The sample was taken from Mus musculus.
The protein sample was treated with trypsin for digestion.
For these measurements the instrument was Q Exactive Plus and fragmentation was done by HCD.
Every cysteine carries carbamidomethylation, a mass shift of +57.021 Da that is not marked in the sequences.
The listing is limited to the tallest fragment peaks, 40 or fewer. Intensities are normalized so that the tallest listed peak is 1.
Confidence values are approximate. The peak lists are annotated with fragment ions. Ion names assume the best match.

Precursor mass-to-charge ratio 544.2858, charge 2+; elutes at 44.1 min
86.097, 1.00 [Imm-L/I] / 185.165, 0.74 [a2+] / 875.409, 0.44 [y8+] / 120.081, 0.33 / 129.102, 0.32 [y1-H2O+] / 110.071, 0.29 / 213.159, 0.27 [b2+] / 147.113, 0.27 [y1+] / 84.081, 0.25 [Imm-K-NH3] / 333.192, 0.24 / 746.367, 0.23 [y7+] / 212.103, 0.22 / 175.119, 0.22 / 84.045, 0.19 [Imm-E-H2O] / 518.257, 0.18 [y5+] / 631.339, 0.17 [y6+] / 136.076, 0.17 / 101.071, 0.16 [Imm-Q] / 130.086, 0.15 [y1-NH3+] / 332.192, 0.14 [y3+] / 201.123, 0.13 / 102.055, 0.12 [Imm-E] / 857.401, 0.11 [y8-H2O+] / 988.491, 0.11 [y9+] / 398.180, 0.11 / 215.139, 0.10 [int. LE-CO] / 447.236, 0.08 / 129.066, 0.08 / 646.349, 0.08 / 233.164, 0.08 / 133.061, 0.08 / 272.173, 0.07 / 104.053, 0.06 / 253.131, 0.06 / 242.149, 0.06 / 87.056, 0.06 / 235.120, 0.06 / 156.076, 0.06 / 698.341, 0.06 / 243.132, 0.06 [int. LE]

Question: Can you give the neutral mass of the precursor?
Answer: Taking the proton mass 1.00728 off the m/z and then multiplying by 2 gives 1086.557 Da.

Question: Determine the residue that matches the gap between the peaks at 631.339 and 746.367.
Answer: Difference 115.028, in line with aspartate (D) (residue mass 115.027).

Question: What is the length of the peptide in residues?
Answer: Residue count: 10.

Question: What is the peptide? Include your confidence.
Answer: {"VLEDLGEGQK": 0.99}

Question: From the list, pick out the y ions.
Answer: y1, y3, y5, y6, y7, y8 and y9.